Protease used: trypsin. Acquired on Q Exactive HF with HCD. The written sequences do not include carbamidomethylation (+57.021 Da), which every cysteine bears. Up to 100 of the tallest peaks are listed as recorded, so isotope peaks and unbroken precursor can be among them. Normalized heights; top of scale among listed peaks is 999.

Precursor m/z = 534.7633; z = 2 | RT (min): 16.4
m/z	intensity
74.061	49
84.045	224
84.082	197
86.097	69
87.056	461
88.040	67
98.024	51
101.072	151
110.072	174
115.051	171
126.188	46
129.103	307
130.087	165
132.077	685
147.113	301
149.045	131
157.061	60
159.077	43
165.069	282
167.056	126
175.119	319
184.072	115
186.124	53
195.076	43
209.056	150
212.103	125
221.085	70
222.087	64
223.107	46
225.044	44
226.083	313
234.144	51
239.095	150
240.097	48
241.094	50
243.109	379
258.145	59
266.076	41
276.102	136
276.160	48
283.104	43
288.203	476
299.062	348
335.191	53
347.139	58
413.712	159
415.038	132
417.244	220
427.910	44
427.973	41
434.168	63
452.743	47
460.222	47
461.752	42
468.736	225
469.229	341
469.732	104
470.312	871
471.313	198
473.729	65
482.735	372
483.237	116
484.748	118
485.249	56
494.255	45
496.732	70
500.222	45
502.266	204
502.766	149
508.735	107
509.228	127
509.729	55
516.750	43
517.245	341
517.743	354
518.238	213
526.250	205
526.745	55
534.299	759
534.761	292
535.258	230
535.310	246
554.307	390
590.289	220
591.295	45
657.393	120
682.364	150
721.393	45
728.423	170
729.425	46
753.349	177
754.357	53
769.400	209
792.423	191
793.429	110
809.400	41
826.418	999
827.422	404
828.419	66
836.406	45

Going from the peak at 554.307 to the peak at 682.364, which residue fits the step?
Gap 128.057: glutamine (Q), residue mass 128.059.

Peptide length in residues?
Number of residues: 9.

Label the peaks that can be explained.
175.12: y1 +R; 288.20: y2 +L; 417.24: y3 +E; 554.31: y4 +H; 682.36: y5 +Q; 769.40: y6 +S; 826.42: y7 +G; 413.71: y7 2+; 243.11: b2 +NQ; 468.74: y8-H2O 2+; 469.23: y8-NH3 2+; 226.08: b2-NH3; 283.10: b3-NH3; 87.06: a1; 526.25: parent-NH3 2+; 534.76: parent 2+; 84.05: imm E-H2O; 86.10: imm L/I; 101.07: imm Q; 110.07: imm H; 469.73: y8-NH3 2+ isotope; 535.26: parent 2+ isotope; 827.42: y7 isotope; 828.42: y7 2nd isotope

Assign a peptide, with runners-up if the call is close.
  NQGSQHELR - 99%